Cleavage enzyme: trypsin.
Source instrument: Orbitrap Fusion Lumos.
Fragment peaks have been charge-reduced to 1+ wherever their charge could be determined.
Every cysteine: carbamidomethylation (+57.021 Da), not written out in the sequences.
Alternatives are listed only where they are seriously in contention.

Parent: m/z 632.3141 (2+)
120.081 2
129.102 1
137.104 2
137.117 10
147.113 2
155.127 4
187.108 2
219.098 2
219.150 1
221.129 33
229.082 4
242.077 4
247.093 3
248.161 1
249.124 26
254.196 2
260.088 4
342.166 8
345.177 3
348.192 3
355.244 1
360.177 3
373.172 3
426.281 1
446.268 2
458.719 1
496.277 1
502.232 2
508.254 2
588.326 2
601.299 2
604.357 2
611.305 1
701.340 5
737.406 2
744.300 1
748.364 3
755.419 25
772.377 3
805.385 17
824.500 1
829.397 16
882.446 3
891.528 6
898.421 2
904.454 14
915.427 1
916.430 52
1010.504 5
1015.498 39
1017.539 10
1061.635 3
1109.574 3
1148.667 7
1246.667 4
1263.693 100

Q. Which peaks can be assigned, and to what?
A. 155.127 (y_1), 355.244 (y_3), 426.281 (y_4), 701.340 (y_6), 772.377 (y_7), 829.397 (y_8), 916.430 (y_9), 458.719 (y_9 2+), 1015.498 (y_10), 508.254 (y_10 2+), 249.124 (b_2), 348.192 (b_3), 137.117 (y_1-H2O), 342.166 (y_6-H2O 2+), 898.421 (y_9-H2O), 221.129 (a_2), 187.108 (internal VS), 120.081 (imm F)

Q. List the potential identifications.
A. TFVSGACDASIK[Label:13C(6)15N(2)] 90%